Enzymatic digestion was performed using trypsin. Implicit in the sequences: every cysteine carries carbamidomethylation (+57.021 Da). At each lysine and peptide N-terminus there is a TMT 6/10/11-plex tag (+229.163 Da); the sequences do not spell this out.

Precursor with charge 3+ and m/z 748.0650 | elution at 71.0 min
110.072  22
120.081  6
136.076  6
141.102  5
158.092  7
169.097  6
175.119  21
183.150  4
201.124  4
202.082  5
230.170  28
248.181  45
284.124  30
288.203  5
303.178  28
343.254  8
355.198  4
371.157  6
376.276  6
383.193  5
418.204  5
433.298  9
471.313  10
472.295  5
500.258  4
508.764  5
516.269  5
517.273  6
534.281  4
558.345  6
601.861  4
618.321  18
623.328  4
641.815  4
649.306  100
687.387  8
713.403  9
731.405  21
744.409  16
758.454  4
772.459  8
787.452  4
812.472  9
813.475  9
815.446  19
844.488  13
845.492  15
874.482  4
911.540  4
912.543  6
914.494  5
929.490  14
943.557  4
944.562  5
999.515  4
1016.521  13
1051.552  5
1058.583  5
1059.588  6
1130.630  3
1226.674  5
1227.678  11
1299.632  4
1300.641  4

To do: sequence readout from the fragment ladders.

The precursor sits at m/z 748.0650 with charge 3+, so the neutral mass is 2241.173 Da.

From the C-terminus, the y series, with water plus one proton (19.018) as its origin:
y1 175.119: +156.101 = R
y ion 303.178: +128.059 = a gap that could be Q, or A + G
y ion 418.204: +115.026 = D
y ion 517.273: +99.069 = V
y ion 618.321: +101.048 = T
y ion 731.405: +113.084 = L/I
y ion 844.488: +113.083 = L/I
y ion 943.557: +99.069 = V
y ion 1058.583: +115.026 = D
y ion 1226.674: +168.091 = a gap that could be A + P
Going from the last y ion to the whole peptide (MH+): 1015.51 = a stretch of undetermined residues

Reading the b ions from the N-terminus, with a proton (1.007) as the start:
b1 343.254: +342.247 = L/I with the terminal +229.16
b2 471.313: +128.059 = Q
b3 558.345: +87.032 = S
b4 687.387: +129.042 = E
b5 744.409: +57.022 = G
b6 815.446: +71.037 = A
b7 929.490: +114.044 = N
b8 1016.521: +87.031 = S
b ion 1299.632: +283.111 = a stretch of undetermined residues

Partial sequence: LQSEGANS[168.091]DVLLTVD[128.059]R. Leu and Ile weigh the same, so both are written L.

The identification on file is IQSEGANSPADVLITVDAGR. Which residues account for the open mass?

PA weighs 168.090, for the gap of 168.091.
AG weighs 128.059, for the gap of 128.059.
Calculated mass 2241.180 Da; observed 2241.173 Da.

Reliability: high, 99%
Peaks accounted for: internal-PAD at 284.124, whole tag at 230.170, y3+ at 303.178, y7+ at 731.405, y1+ at 175.119, b6+ at 815.446, y6+ at 618.321, b5+ at 744.409, b7+ at 929.490, y8+ at 844.488, b8+ at 1016.521, b2+ at 471.313, b4+ at 687.387, b1+ at 343.254, y1-NH3+ at 158.092, b3+ at 558.345, y5+ at 517.273, internal-SPAD at 371.157, y10+ isotope at 1059.588, internal-PADV at 383.193, y4+ at 418.204, y12+ at 1226.674, y10+ at 1058.583, b11+ isotope at 1300.641, y9+ at 943.557, a6+ at 787.452, b11+ at 1299.632